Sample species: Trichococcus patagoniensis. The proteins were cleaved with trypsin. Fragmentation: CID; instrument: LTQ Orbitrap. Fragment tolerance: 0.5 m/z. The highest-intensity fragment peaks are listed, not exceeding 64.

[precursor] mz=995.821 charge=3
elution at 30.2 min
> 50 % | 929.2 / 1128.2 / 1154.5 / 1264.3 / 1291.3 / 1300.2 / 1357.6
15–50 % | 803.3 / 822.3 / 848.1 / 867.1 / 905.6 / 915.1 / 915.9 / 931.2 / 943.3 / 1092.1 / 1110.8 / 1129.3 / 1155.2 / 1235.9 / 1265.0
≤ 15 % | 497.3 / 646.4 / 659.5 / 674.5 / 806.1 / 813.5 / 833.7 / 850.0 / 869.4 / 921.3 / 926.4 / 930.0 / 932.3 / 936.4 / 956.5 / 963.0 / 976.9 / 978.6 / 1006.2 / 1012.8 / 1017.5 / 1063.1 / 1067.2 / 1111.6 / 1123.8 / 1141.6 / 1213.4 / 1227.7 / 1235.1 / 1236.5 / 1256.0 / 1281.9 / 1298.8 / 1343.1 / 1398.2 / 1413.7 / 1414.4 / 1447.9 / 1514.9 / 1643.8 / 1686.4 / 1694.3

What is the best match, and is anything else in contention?
1) SAIDAGYSSVM(diox)IDKSHYPIDENIAQTK (0.90)

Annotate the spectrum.
803.3: y7; 1128.2: y10; 1291.3: y11; 822.3: y14 2+; 936.4: y16 2+; 1017.5: y17 2+; 1067.2: y18 2+; 1110.8: y19 2+; 1154.5: y20 2+; 1235.9: y21 2+; 1264.3: y22 2+; 1300.2: y23 2+; 867.1: y23 3+; 1357.6: y24 2+; 905.6: y24 3+; 1413.7: y25 2+; 943.3: y25 3+; 1694.3: b16; 848.1: b16 2+; 929.2: b17 2+; 1092.1: b20 2+; 1213.4: b22 2+; 1256.0: y22-NH3 2+ or y22-H2O 2+; 1129.3: y10 isotope

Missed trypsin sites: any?
Number missed: 1, directly after K14.

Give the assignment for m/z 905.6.
m/z 905.6 corresponds to y24 3+, i.e. the last 24 residues (DAGYSSVMIDKSHYPIDENIAQTK), charge 3+.

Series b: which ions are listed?
b16, b17, b20 and b22.

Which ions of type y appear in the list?
y7, y10, y11, y14, y16, y17, y18, y19, y20, y21, y22, y23, y24 and y25.